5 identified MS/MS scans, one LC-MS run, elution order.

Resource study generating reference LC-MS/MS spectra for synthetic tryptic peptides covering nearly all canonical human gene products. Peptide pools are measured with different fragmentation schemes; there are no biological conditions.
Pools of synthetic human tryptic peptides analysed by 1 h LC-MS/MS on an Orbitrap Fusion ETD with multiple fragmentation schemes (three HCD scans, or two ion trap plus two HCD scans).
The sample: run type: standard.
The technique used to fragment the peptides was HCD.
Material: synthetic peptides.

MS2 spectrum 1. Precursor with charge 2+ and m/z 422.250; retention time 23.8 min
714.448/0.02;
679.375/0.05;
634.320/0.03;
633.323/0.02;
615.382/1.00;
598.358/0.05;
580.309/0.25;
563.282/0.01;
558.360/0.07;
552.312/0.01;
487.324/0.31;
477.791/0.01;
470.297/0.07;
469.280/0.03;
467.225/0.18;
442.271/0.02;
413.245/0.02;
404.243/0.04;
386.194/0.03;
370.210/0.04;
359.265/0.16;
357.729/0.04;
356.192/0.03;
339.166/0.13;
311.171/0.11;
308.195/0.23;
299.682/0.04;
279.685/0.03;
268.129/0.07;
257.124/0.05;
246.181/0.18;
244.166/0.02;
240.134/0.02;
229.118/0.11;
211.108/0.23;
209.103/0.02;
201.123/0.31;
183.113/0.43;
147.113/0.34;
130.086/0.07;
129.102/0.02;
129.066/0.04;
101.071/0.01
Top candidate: EVGAQLVK
Est. probability: 99%
Lower-ranked matches: none found
Fragment matches: 615.382: y6 | 147.113: y1 | 201.123: a2 | 487.324: y4 | 580.309: b6-H2O | 211.108: b2-H2O | 308.195: y6^2 | 467.225: b5-H2O | 246.181: y2 | 359.265: y3 | 339.166: b4-H2O | 229.118: b2 | 268.129: b3-H2O | 558.360: y5 | 130.086: y1-NH3 | 470.297: y4-NH3 | 598.358: y6-NH3 | 679.375: b7-H2O | 257.124: internal-GAQ | 129.066: internal-GA | 299.682: y6-NH3^2 | 357.729: y7^2 | 370.210: internal-GAQL | 356.192: internal-VGAQ | 279.685: y5^2 | 413.245: parent-H2O^2 | 129.102: y1-H2O | 714.448: y7 | 244.166: y4^2 | 101.071: imm. Q

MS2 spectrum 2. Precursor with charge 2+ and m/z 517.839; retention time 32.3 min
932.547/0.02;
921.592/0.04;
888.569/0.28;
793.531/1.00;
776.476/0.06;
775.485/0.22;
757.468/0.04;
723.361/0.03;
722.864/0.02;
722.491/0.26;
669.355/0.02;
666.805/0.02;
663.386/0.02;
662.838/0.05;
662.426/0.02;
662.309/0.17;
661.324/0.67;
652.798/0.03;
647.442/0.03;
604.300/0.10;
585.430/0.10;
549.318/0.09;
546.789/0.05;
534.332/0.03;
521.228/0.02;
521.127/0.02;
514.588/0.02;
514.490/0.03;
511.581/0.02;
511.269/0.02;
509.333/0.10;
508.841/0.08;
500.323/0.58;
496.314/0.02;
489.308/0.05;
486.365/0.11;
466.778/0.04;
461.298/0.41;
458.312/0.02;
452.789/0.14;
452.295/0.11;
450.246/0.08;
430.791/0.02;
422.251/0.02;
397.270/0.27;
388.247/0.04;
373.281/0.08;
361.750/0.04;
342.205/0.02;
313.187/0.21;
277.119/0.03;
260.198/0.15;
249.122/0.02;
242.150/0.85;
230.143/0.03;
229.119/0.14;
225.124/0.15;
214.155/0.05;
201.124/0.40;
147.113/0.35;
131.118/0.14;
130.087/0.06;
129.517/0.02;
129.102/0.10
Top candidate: LQAHVLLIK
Est. probability: 99%
Lower-ranked matches: none found
Fragment matches: 793.531: y7 | 242.150: b2 | 461.298: y8^2 | 147.113: y1 | 888.569: b8 | 397.270: y7^2 | 722.491: y6 | 775.485: b7 | 313.187: b3 | 225.124: b2-NH3 | 260.198: y2 | 452.789: y8-NH3^2 | 486.365: y4 | 585.430: y5 | 509.333: parent-NH3^2 | 129.102: y1-H2O | 549.318: b5 | 508.841: parent-H2O^2 | 450.246: b4 | 373.281: y3 | 130.087: y1-NH3 | 214.155: a2 | 361.750: y6^2 | 921.592: y8 | 388.247: b7^2 | 757.468: b7-H2O | 422.251: a4

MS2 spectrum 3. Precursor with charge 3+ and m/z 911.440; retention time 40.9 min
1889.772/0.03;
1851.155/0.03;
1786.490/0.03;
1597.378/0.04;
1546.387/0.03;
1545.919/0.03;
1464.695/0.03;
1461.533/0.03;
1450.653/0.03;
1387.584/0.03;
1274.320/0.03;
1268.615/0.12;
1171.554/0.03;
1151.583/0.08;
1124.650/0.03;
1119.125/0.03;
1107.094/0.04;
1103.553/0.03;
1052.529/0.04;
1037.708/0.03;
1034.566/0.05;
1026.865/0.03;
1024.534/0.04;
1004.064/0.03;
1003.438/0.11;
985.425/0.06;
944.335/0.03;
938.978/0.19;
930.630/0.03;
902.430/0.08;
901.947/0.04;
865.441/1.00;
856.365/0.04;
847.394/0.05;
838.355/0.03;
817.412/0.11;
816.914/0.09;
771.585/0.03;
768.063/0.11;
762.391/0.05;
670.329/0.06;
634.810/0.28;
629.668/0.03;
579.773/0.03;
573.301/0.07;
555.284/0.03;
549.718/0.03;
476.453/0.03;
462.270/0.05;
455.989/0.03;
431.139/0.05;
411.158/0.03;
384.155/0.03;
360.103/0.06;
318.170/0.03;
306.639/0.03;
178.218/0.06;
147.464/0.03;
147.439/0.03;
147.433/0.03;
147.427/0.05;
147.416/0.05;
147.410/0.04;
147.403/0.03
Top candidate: DEDAPTGGLFPPPVAPPAATQNGHYGR
Est. probability: 90%
Lower-ranked matches: none found
Fragment matches: 865.441: y17^2 | 634.810: y12^2 | 938.978: y18^2 | 1268.615: y12 | 817.412: y16^2 M+1 | 1003.438: b10 | 816.914: y16^2 | 1151.583: y23^2 | 573.301: internal-PTGGLF | 670.329: y13^2 | 360.103: b3 | 985.425: b10-H2O | 431.139: b4 | 462.270: internal-PPPVA | 856.365: b9 | 1052.529: y21^2 | 838.355: b9-H2O | 1171.554: y11 | 1464.695: b15

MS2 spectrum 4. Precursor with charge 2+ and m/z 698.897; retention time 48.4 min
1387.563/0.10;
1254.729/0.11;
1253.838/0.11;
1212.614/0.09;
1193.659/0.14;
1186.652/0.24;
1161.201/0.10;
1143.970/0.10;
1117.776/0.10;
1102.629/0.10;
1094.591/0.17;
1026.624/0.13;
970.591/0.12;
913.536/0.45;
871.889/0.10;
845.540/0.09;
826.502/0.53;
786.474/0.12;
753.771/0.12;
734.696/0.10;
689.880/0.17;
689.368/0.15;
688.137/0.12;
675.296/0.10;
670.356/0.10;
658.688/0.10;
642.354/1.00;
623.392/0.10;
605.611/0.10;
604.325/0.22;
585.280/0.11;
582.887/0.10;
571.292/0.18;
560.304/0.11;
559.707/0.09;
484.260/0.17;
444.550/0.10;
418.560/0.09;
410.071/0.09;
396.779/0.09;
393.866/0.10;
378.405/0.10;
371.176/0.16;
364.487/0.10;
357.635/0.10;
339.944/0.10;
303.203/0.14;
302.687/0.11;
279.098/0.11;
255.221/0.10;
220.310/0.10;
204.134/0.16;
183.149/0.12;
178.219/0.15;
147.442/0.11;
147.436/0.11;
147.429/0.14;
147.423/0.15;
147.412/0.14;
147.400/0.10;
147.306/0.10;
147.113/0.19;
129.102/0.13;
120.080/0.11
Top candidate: LPC[+57.0215]LSPEALLVGK
Est. probability: 99%
Lower-ranked matches: none found
Fragment matches: 642.354: y12^2 | 826.502: y8 | 913.536: y9 | 1186.652: y11 | 147.113: y1 | 571.292: b5 | 484.260: b4 | 1094.591: b10 | 371.176: b3 | 204.134: y2 | 303.203: y3 | 1193.659: b11 | 1026.624: y10 | 129.102: y1-H2O | 183.149: a2

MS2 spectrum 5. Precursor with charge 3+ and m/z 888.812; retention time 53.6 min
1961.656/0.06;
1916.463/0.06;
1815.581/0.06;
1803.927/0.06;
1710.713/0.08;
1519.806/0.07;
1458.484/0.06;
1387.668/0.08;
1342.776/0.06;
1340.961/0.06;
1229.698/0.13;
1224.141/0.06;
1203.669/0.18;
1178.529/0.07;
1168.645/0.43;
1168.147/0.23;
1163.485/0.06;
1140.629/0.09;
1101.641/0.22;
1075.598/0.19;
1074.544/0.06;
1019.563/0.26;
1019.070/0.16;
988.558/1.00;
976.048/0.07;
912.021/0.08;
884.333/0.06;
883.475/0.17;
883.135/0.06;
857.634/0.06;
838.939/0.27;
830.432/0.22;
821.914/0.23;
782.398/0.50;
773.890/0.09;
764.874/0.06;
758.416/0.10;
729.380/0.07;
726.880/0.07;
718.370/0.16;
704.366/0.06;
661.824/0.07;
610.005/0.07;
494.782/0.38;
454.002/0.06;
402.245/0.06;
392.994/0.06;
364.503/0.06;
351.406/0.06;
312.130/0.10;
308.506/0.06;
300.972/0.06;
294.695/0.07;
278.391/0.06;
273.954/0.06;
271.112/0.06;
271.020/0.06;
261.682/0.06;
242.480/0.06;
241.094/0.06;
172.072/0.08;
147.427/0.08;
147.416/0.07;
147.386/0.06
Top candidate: NGSAGQLSQSAHLALQLPYNVLGLGR
Est. probability: 90%
Lower-ranked matches: none found
Fragment matches: 988.558: y9 | 782.398: b16^2 | 1168.645: y22^2 M+1 | 494.782: y9^2 | 838.939: b17^2 | 1019.563: y19^2 M+1 | 1168.147: y22^2 | 830.432: b17-NH3^2 | 1101.641: y10 | 1075.598: y20^2 | 1203.669: y23^2 | 883.475: parent-NH3^3 M+1 | 718.370: b15^2 | 1019.070: y19^2 | 1229.698: y11 | 312.130: b4-H2O | 773.890: b16-NH3^2 | 172.072: b2 | 661.824: b14^2 | 883.135: parent-NH3^3 | 1342.776: y12 | 241.094: b3-H2O | 402.245: y4